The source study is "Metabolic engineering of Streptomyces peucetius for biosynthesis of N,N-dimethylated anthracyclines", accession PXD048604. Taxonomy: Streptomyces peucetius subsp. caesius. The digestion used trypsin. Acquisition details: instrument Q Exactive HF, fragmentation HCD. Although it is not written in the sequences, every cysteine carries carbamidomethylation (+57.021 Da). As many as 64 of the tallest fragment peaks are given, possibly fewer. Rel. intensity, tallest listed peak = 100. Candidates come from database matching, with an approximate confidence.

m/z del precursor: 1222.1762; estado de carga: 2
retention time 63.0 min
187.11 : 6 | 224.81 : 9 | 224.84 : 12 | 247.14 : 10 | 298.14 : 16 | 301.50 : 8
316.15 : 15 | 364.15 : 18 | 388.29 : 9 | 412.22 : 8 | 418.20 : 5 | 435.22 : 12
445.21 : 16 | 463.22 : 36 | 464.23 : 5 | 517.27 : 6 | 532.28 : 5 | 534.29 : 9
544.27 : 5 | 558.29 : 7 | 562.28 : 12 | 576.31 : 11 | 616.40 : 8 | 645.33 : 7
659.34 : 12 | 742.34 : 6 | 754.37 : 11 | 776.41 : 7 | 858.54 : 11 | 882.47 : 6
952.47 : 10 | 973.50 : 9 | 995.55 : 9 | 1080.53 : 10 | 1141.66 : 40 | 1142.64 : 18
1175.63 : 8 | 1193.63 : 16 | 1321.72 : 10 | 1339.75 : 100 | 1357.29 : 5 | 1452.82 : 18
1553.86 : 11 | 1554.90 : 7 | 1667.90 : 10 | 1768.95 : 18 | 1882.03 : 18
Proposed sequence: VSEFVLTNTLPTPGELELDKIK - 99%
Molecular formula: C111H183N25O36
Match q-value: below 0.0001
Protein match: Ribose-phosphate pyrophosphokinase (prs, A0ABY6I6D7)
Ions assigned: 388.29 = y(3), 616.40 = y(5), 858.54 = y(7), 1141.66 = y(10), 1339.75 = y(12), 1452.82 = y(13), 1553.86 = y(14), 1667.90 = y(15), 1768.95 = y(16), 1882.03 = y(17), 187.11 = b(2), 316.15 = b(3), 463.22 = b(4), 562.28 = b(5), 776.41 = b(7), 1321.72 = y(12)-H2O, 298.14 = b(3)-H2O, 445.21 = b(4)-H2O, 544.27 = b(5)-H2O, 973.50 = b(9)-H2O, 435.22 = a(4), 534.29 = a(5), 247.14 = internal FV, 364.15 = internal SEF